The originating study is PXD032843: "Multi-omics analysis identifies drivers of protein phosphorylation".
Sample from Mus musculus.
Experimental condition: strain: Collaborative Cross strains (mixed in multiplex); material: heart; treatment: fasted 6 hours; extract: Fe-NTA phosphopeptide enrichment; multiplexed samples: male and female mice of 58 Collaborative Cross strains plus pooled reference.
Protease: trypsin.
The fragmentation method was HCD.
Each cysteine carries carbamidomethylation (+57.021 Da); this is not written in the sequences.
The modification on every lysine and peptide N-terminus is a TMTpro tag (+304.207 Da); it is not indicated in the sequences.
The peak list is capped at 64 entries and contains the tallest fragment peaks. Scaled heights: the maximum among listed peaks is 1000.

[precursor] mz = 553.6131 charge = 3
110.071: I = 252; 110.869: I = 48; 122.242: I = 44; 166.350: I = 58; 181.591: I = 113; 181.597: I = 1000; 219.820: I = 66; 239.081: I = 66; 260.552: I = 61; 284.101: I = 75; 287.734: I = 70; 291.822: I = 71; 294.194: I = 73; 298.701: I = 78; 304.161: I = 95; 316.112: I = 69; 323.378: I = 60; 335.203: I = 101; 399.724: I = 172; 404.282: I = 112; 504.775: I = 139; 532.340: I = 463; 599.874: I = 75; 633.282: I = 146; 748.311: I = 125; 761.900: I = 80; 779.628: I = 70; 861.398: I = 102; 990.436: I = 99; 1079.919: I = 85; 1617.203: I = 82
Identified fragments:
  110.071 imm H
  304.161 y2
  316.112 internal DEA
  335.203 b3++
  399.724 b4++
  404.282 b1
  504.775 b6-H2O++
  532.340 b2
  633.282 y5
  748.311 y6
  861.398 y7
  990.436 y8
Peptide call: VQHELDEAEER - 99%
Modifications: only the fixed ones
Error: -3.5 ppm
Matched intensity: 45%
Measured neutral mass: 1657.817 Da
Residues whose order the peaks leave open: E7-E9, E10-R11